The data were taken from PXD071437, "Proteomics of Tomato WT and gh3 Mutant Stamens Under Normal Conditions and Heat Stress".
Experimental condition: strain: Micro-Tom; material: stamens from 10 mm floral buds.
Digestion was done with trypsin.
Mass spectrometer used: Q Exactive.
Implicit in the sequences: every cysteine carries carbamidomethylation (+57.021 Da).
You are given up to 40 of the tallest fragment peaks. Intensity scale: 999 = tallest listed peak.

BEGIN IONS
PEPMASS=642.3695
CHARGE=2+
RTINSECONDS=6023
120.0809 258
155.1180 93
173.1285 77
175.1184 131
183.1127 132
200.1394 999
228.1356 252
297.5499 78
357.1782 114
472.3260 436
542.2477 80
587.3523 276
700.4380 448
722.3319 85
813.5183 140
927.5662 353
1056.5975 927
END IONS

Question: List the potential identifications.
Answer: NIENLIDIIAR - 0.99

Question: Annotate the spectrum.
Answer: {"a2": 200.1394, "y9": 1056.5975, "y6": 700.4380, "y4": 472.3260, "y8": 927.5662, "y5": 587.3523, "b2": 228.1356, "y7": 813.5183, "y1": 175.1184, "b3": 357.1782}

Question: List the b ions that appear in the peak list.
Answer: b2 and b3.

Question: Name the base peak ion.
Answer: The signal at m/z 200.1394 is annotated a2: the first 2 residues (NI), charge 1+, minus CO.

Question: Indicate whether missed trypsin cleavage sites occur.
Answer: No missed cleavages.